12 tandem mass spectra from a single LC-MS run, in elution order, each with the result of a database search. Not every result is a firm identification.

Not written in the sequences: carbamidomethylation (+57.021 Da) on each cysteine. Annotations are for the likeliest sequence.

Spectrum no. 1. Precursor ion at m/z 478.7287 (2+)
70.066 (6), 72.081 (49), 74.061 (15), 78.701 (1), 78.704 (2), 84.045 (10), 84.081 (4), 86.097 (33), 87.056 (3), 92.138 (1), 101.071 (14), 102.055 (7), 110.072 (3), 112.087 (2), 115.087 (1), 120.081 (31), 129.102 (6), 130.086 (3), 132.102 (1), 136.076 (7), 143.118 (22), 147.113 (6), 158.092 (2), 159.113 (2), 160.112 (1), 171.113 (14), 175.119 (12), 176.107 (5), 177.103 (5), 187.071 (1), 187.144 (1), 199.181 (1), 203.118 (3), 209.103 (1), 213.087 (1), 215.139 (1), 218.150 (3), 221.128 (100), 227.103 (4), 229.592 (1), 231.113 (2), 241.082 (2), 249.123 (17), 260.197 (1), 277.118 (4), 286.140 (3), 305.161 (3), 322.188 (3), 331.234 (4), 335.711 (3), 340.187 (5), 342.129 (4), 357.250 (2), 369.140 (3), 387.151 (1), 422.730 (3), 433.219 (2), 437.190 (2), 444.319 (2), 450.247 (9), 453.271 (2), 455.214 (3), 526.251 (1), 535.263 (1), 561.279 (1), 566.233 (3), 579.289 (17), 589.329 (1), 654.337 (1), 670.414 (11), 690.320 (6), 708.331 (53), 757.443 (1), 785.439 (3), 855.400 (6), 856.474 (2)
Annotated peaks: none
Match: unknown

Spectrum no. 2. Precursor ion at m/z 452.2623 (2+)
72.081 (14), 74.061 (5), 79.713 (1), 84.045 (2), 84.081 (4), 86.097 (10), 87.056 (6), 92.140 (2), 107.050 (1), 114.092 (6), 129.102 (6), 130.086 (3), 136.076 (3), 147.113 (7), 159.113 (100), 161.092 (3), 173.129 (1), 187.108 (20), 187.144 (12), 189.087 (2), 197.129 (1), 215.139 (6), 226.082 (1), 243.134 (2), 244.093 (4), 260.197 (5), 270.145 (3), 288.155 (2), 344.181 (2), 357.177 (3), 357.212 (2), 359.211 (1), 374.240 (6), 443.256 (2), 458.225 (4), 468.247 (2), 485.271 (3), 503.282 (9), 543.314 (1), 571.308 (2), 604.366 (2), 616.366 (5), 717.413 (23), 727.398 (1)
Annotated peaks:
159.113 → a2
717.413 → y6
187.108 → b2
72.081 → imm. V
187.144 → TI-CO internal
86.097 → imm. L/I
503.282 → y4
147.113 → y1
129.102 → y1-H2O
87.056 → imm. N
215.139 → TI internal
374.240 → y3
616.366 → y5
260.197 → y2
74.061 → imm. T
84.081 → imm. K-NH3
458.225 → TIEN internal
244.093 → EN internal
357.177 → IEN internal
485.271 → y4-H2O
270.145 → b3-H2O
130.086 → y1-NH3
288.155 → b3
357.212 → y3-NH3
84.045 → imm. E-H2O
344.181 → TIE internal
443.256 → precursor-H2O^2
243.134 → IE internal
197.129 → TI-H2O internal
226.082 → EN-H2O internal
359.211 → y6^2
Match: SVTIENLK (prob. 98%)
Modifications: none; Molecular formula: C39H70N10O14; Bond coverage: 6 of 7; Protein match: Thioredoxin reductase (Cthe_1946, A3DGT5); Position in protein: 333-340

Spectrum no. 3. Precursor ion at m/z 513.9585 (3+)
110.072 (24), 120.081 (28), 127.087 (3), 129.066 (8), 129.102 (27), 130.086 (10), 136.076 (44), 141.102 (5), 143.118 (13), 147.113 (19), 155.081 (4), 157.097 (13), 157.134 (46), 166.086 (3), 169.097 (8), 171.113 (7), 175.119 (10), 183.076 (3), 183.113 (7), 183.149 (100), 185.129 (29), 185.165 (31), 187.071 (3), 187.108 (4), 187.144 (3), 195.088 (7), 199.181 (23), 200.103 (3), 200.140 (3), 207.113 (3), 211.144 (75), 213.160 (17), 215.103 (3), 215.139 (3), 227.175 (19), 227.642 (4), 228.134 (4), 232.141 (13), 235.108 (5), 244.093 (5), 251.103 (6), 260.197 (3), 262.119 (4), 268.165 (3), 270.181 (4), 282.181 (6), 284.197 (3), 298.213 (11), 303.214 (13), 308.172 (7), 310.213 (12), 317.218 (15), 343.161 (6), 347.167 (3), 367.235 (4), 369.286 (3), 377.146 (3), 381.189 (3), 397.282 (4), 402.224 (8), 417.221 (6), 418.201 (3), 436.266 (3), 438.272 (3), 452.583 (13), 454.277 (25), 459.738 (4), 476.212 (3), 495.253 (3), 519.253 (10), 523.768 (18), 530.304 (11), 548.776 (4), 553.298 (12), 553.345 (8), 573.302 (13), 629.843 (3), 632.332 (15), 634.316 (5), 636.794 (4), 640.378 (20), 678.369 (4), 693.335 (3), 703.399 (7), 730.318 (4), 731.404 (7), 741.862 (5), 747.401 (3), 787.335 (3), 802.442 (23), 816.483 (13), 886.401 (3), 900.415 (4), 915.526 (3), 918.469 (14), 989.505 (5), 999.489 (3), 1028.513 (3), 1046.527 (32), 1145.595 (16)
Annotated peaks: none
Match: not identified

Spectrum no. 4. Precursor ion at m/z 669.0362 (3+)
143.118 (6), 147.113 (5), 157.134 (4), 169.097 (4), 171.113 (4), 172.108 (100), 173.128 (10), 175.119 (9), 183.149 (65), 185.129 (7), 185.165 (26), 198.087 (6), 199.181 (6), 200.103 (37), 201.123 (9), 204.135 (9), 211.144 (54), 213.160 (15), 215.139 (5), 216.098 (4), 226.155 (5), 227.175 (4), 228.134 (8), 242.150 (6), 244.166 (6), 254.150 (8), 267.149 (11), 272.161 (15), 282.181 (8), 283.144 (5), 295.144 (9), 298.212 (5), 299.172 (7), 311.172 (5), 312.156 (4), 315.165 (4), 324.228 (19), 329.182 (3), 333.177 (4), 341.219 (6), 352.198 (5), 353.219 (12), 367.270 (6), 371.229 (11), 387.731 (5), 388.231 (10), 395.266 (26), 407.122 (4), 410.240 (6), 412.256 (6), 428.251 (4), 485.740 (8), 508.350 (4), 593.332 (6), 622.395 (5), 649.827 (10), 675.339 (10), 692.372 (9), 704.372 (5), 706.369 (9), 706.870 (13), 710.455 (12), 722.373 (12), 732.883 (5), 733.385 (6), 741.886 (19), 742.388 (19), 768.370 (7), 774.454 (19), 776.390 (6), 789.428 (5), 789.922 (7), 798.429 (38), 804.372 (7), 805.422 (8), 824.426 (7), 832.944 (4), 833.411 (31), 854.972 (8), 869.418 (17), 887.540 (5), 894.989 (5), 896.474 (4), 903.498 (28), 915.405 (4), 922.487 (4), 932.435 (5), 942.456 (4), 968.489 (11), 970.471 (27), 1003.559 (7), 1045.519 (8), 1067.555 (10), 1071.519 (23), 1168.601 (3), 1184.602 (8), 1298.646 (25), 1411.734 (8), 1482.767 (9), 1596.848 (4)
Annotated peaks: none
Match: no reliable match

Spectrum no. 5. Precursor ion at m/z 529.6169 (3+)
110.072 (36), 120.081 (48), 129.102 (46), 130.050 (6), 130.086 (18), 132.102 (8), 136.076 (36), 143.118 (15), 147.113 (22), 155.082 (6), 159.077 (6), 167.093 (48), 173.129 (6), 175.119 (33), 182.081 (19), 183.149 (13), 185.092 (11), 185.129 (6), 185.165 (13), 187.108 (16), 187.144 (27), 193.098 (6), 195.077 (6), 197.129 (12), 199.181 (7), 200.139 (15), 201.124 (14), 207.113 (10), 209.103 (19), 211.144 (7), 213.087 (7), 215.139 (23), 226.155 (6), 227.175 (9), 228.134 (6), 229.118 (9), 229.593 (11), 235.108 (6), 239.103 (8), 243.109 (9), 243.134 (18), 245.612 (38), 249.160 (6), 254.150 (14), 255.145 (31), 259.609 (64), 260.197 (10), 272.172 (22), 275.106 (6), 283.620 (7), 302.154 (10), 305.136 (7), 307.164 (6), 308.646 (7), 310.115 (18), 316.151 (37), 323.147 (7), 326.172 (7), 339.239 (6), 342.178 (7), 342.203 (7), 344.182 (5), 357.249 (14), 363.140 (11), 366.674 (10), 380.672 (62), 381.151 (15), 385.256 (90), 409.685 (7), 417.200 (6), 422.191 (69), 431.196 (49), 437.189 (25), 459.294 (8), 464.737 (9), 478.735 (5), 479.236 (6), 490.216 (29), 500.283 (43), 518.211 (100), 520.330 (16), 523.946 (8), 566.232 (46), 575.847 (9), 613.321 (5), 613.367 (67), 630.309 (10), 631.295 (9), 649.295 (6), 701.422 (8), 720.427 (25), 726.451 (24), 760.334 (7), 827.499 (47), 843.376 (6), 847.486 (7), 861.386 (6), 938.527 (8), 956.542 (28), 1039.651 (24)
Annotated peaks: none
Match: not identified

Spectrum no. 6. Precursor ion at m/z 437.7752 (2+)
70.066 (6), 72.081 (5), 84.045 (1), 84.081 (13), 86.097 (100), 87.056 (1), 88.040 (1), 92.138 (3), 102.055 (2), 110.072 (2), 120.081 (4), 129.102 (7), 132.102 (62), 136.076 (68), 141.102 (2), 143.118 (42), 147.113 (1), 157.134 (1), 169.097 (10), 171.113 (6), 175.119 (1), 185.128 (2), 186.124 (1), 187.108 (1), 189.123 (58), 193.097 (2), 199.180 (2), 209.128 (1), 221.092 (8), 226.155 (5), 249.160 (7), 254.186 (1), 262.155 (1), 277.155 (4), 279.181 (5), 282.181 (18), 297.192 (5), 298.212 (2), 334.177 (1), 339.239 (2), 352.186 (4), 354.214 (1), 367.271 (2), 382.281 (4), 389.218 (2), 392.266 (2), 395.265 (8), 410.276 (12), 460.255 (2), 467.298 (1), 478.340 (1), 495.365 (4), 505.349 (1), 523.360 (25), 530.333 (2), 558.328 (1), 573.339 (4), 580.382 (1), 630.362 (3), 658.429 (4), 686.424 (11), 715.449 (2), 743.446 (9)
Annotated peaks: none
Match: no reliable match

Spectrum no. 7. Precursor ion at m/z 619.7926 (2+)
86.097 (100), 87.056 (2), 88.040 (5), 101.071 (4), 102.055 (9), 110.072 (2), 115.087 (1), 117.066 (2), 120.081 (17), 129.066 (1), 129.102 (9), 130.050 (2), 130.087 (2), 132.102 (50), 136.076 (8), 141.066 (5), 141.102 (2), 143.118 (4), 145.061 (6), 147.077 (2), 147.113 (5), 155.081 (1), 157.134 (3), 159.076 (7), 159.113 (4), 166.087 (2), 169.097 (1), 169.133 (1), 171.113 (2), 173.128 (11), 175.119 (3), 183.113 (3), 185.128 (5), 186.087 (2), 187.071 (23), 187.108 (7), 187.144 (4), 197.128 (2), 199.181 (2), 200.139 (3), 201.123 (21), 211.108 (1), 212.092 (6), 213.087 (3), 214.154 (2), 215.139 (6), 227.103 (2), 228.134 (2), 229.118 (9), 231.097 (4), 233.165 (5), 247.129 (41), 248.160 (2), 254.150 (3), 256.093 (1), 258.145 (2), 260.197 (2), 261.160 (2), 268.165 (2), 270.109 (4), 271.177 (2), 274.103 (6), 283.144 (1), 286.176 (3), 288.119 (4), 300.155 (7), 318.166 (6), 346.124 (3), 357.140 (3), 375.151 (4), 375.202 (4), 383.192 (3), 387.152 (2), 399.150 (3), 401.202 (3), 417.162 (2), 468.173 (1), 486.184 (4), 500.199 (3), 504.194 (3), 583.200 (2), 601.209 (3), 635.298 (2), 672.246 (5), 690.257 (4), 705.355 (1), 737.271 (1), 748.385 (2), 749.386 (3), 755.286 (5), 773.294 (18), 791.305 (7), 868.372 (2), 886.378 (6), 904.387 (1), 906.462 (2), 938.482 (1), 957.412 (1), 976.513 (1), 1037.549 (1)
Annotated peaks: none
Match: unidentified

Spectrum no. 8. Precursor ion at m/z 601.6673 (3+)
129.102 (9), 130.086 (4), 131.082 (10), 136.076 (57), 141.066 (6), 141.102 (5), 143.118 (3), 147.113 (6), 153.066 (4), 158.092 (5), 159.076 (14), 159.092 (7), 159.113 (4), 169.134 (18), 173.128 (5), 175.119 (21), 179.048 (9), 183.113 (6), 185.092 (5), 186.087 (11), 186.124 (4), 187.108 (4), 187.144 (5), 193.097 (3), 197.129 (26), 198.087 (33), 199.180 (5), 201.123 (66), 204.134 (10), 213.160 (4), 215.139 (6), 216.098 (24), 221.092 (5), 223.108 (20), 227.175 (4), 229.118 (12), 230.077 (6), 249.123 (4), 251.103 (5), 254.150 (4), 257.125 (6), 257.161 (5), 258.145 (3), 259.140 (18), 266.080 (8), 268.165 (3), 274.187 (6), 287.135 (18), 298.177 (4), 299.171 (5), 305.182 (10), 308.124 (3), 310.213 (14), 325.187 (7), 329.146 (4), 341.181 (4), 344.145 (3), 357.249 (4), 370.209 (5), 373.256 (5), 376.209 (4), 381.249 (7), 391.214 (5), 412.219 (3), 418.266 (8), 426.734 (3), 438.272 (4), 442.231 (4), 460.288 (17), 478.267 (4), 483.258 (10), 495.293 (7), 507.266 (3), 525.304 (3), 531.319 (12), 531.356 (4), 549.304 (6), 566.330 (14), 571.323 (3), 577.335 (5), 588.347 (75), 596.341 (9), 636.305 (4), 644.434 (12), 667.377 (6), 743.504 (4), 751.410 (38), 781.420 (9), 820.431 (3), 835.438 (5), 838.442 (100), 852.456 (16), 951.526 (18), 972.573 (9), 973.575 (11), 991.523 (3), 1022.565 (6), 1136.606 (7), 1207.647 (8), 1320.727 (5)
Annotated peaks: none
Match: no peptide assigned

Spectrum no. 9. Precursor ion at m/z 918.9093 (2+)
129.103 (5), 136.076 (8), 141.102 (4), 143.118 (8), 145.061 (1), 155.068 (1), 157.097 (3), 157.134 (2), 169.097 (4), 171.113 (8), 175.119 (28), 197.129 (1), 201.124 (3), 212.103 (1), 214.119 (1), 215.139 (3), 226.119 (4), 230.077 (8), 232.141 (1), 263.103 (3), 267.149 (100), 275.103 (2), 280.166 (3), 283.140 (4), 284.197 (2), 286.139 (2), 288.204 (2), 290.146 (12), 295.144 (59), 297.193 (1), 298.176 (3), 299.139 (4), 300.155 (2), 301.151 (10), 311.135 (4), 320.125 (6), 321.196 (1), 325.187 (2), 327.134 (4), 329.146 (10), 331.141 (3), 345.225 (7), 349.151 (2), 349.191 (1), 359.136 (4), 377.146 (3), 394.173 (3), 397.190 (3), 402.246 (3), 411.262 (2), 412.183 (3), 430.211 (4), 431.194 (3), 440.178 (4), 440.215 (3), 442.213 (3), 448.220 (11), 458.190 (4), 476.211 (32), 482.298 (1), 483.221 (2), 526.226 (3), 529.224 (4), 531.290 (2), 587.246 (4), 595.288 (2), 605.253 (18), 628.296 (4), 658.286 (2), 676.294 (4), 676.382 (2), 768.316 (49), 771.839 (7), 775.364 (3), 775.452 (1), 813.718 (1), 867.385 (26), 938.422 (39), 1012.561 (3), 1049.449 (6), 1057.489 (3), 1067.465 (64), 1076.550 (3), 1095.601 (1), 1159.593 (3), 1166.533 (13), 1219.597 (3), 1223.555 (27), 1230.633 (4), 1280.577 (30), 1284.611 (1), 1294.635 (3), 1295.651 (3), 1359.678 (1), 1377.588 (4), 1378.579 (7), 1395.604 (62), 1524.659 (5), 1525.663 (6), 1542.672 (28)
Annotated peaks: none
Match: no peptide assigned

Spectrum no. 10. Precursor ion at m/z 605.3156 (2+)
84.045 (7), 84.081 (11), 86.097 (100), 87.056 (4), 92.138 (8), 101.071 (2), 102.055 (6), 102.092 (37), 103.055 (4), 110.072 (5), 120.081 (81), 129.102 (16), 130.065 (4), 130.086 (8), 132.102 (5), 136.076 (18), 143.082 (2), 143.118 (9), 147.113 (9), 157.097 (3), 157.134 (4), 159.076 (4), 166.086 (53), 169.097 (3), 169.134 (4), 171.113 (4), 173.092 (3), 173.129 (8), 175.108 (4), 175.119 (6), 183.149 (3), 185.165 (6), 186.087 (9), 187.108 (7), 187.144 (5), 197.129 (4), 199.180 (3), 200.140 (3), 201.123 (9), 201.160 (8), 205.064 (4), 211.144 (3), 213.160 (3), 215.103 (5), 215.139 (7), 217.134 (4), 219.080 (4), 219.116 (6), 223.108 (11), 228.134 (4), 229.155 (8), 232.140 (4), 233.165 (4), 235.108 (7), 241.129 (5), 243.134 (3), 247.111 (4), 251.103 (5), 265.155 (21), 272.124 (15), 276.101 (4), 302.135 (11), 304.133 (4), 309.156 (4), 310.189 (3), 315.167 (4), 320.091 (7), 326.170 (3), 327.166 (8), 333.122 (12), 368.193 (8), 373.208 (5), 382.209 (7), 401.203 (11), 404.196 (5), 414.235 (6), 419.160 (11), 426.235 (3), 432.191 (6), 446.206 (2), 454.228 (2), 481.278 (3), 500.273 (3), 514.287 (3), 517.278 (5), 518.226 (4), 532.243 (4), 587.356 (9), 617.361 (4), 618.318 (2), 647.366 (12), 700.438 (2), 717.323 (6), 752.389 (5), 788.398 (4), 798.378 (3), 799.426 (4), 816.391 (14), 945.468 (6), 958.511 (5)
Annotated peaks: none
Match: unknown

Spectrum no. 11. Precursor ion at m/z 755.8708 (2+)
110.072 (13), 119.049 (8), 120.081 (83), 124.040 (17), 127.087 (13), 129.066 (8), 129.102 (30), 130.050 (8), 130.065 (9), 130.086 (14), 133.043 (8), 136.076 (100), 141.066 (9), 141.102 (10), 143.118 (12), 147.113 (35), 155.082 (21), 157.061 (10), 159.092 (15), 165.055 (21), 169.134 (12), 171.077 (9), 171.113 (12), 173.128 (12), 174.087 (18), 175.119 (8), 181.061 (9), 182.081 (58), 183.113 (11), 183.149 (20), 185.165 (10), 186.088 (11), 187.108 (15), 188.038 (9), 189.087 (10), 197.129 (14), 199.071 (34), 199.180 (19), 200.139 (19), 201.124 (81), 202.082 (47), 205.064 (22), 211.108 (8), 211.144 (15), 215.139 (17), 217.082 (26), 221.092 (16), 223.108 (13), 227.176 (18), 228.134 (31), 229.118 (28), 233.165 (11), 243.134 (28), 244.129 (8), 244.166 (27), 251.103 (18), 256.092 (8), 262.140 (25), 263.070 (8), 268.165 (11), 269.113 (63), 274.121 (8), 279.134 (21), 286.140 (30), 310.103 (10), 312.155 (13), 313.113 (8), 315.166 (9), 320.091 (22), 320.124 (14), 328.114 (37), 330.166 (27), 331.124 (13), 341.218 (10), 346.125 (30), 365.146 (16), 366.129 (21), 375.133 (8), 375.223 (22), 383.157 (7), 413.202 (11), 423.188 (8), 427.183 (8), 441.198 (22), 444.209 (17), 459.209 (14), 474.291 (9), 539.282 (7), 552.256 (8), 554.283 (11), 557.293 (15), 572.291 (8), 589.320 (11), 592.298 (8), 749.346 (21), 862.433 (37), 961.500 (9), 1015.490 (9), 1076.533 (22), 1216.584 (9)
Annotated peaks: none
Match: no peptide assigned

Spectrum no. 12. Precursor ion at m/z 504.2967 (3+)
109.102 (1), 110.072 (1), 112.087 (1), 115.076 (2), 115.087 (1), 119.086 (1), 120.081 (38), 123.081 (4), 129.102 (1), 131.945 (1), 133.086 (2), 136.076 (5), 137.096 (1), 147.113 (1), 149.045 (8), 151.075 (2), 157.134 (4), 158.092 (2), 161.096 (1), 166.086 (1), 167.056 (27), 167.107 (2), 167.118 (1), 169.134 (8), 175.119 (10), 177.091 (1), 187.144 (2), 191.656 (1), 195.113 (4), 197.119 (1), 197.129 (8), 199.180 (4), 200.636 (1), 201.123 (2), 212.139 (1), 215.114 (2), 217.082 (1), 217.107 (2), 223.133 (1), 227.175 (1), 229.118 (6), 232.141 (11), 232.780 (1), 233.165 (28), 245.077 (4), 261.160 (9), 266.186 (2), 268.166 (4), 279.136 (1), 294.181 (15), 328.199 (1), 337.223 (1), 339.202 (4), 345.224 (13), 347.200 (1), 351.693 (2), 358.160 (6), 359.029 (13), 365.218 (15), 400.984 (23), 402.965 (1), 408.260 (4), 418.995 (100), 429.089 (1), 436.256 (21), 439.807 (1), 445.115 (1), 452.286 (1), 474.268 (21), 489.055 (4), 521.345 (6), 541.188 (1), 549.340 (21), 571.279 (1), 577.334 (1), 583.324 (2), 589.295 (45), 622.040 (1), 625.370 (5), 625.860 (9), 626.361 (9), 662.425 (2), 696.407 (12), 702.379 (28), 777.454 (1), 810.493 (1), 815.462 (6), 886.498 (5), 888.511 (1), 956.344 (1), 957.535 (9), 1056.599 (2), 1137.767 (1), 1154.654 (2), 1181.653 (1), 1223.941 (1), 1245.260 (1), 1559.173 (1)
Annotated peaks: none
Match: no reliable match

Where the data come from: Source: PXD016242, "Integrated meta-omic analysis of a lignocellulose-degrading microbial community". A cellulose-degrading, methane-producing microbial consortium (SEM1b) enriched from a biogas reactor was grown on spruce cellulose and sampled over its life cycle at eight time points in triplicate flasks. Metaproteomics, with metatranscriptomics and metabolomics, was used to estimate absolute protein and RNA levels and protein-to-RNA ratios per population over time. The sample: organism: SEM1b microbial consortium (Ruminiclostridium thermocellum, Coprothermobacter proteolyticus, Methanothermobacter thermautotrophicus and others); material: cells from culture; medium: spruce cellulose medium; time: 38 h. The proteins were cleaved with trypsin. Instrument and fragmentation method: Q Exactive, HCD.